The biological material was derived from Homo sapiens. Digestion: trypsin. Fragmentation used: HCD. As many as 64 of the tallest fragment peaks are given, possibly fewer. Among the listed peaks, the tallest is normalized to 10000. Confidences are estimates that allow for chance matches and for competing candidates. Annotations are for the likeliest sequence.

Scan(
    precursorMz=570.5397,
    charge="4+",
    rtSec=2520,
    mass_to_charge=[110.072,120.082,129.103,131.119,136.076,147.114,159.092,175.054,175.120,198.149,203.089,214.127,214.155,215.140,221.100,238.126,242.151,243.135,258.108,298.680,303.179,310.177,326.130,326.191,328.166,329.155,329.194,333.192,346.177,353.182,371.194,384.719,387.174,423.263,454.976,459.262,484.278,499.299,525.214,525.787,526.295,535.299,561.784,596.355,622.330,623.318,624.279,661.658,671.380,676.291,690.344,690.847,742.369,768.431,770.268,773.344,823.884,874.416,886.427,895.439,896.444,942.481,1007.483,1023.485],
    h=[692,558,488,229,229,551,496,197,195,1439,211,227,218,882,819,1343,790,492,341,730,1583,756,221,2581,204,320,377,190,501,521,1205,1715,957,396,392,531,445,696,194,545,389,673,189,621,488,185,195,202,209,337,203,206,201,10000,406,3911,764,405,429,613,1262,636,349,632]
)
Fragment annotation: 175.12 y1 +R; 303.18 y2 +Q; 676.29 y5 +EED; 773.34 y6 +P; 387.17 y6++; 886.43 y7 +I; 1023.49 y8 +H; 561.78 y9++ +V; 690.34 y11++ +WA; 243.14 b2 +IE; 371.19 b3 +Q; 484.28 b4 +L; 353.18 b3-H2O; 215.14 a2; 110.07 H immonium; 159.09 W immonium; 690.85 y11++ isotope
Call: IEQLLTSDWAVHIPEEDQR
Estimated probability: 0.99
Alternative assignments: -
Calculated monoisotopic mass: 2278.1230 Da
Source protein: Uncharacterized protein CXorf38 (CXorf38, Q8TB03)
Taxon: Homo sapiens
Residues the ladder does not order: I1-E2, L5-D8, W9-A10, E15-D17